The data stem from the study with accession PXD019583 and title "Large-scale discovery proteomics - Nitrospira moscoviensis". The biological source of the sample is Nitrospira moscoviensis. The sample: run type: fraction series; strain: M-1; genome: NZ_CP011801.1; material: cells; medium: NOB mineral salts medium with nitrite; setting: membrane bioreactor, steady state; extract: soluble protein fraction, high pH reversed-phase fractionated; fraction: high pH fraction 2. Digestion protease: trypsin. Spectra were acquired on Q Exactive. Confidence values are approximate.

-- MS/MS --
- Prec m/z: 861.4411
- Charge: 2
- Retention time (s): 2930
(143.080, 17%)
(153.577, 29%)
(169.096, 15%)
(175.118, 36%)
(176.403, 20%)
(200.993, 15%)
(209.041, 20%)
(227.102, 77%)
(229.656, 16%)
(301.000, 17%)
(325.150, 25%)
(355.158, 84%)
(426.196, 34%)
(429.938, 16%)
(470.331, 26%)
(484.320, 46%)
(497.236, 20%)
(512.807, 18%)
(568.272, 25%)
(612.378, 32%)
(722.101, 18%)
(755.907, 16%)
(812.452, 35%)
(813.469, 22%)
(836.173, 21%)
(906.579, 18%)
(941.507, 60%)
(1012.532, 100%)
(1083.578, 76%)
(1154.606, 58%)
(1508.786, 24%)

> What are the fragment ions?
175.118,y1+
484.320,y4+
612.378,y5+
812.452,y7+
941.507,y8+
1012.532,y9+
1083.578,y10+
1154.606,y11+
143.080,b2+
568.272,b6+
169.096,internal-AP
227.102,internal-PE
355.158,internal-PEQ
426.196,internal-APEQ

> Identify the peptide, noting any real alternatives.
- AAAPEQAAAEAEQPVLR: 99%

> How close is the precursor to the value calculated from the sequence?
-3.9 ppm, based on a calculated m/z of 861.4445.

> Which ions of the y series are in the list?
y1, y4, y5, y7, y8, y9, y10 and y11.